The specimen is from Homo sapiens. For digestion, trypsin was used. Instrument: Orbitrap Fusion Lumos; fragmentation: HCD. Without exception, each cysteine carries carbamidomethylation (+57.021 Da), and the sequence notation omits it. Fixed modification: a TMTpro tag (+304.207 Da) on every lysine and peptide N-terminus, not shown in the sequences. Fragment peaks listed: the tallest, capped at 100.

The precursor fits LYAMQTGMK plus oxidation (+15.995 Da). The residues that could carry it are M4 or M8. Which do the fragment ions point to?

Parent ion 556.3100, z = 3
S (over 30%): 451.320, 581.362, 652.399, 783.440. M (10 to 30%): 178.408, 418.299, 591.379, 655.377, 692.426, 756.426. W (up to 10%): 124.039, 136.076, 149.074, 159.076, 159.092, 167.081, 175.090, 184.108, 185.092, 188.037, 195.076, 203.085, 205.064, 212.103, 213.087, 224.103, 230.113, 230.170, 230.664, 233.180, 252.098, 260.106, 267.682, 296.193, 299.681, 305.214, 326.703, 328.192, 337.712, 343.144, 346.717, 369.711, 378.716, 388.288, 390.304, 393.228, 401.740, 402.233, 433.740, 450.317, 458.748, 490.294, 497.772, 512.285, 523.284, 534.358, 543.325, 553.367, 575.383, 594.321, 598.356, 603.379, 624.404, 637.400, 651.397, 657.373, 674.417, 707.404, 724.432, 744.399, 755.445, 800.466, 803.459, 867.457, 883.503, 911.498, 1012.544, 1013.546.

The fragment evidence, y_3 at 655.377, y_4 at 756.426 and b_4 at 783.440, agrees with M8 but not with M4. Position of the modification: M8. Written out: LYAMQTGM(+15.99)K.

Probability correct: 0.99
Peak annotations: b_3 (652.399) | y_1 (451.320) | b_2 (581.362) | b_4 (783.440) | b_1 (418.299) | y_3-CH4SO (591.379) | y_3 (655.377) | y_4-CH4SO (692.426) | y_4 (756.426) | y_2 (598.356) | y_2-CH4SO (534.358) | whole tag (305.214) | y_3-CH4SO++ (296.193) | b_5 (911.498) | y_2-CH4SO++ (267.682) | a_3 (624.404) | y_2++ (299.681) | internal-QT-H2O (212.103) | a_1 (390.304) | internal-MQ (260.106) | a_4 (755.445) | Imm-Y (136.076) | a_2 (553.367) | y_4-CH4SO++ (346.717) | y_5-H2O++ (433.740) | y_4++ (378.716) | y_5-NH3 (867.457) | y_3++ (328.192) | internal-TG (159.076) | y_4-H2O++ (369.711) | internal-QT (230.113) | internal-AM-CO (175.090) | a_5 (883.503) | internal-AM (203.085) | internal-GM(+15.99) (205.064) | b_6 M+1 (1013.546) | b_6 (1012.544)